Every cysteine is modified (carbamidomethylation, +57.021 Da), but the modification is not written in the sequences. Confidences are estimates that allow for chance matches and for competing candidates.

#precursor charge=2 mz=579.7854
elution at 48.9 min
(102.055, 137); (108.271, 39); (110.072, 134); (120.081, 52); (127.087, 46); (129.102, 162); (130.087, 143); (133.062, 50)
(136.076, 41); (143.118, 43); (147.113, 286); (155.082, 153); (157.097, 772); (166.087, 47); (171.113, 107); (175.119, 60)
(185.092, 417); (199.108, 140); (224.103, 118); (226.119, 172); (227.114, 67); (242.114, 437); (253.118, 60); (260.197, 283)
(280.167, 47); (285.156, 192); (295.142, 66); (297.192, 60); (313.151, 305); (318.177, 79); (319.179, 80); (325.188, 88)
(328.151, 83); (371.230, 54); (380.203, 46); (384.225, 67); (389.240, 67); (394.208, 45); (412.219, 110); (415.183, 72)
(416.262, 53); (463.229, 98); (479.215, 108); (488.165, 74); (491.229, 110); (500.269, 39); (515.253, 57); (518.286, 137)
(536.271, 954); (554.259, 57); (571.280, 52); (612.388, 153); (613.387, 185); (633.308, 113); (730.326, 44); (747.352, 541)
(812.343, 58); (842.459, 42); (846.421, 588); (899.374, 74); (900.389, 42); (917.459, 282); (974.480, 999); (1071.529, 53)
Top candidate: SPGAVNDEELK (confident)
Molecular formula: C48H79N13O20
Calculated monoisotopic mass: 1157.5564 Da
Precursor error: -0.2 ppm
Intensity explained: 80%
Residues whose order the peaks leave open: none
Explained peaks: 102.055: imm E, 127.087: int. PG-CO, 129.102: y1-H2O, 130.087: y1-NH3, 143.118: int. AV-CO, 147.113: y1, 155.082: int. PG, 157.097: a2, 171.113: int. AV, 185.092: b2, 224.103: b3-H2O, 226.119: int. PGA, 242.114: b3, 260.197: y2, 285.156: a4, 295.142: b4-H2O, 313.151: b4, 325.188: int. PGAV, 371.230: y3-H2O, 384.225: a5, 389.240: y3, 394.208: b5-H2O, 412.219: b5, 488.165: int. NDEE, 500.269: y4-H2O, 518.286: y4, 536.271: y10++, 554.259: int. PGAVND, 633.308: y5, 730.326: y6-NH3, 747.352: y6, 846.421: y7, 899.374: b9, 917.459: y8, 974.480: y9, 1071.529: y10

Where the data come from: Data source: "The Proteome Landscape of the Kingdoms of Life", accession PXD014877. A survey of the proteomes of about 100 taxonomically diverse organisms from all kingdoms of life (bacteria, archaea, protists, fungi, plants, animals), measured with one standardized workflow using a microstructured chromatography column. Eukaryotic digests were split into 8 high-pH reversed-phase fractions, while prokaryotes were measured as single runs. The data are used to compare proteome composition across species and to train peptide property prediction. Conditions of this sample: organism: Gallus gallus; fraction: high-pH fraction 7. Peptides were produced with trypsin as the protease. MS instrument: Q Exactive | fragmentation: HCD.